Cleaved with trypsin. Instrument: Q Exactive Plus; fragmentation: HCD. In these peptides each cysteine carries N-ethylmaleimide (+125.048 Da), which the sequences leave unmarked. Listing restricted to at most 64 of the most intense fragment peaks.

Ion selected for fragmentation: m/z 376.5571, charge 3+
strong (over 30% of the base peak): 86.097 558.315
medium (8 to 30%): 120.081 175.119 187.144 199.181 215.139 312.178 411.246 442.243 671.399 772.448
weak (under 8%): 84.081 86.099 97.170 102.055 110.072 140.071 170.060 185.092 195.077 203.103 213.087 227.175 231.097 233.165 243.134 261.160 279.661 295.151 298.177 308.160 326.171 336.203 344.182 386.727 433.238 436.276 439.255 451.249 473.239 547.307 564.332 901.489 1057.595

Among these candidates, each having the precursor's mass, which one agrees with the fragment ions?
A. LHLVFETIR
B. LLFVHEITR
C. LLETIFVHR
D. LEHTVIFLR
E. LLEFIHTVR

C fits best. Matched b and y ions per candidate: 2 for A, 4 for B, 12 for C, 2 for D and 6 for E.

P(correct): 99%
Peaks accounted for: L/I immonium 86.097; E immonium 102.055; H immonium 110.072; F immonium 120.081; y1+ 175.119; internal TI-CO 187.144; a2+ 199.181; internal ET-CO 203.103; internal ET-H2O 213.087; internal TI 215.139; b2+ 227.175; internal ET 231.097; internal IF-CO 233.165; internal LE 243.134; internal IF 261.160; y4++ 279.661; y2-NH3+ 295.151; y2+ 312.178; internal LET-H2O 326.171; y5++ 336.203; internal LET 344.182; y6++ 386.727; y3+ 411.246; b4-H2O+ 439.255; y7-H2O++ 442.243; y7++ 451.249; y4+ 558.315; precursor++ 564.332; y5+ 671.399; y6+ 772.448; y7+ 901.489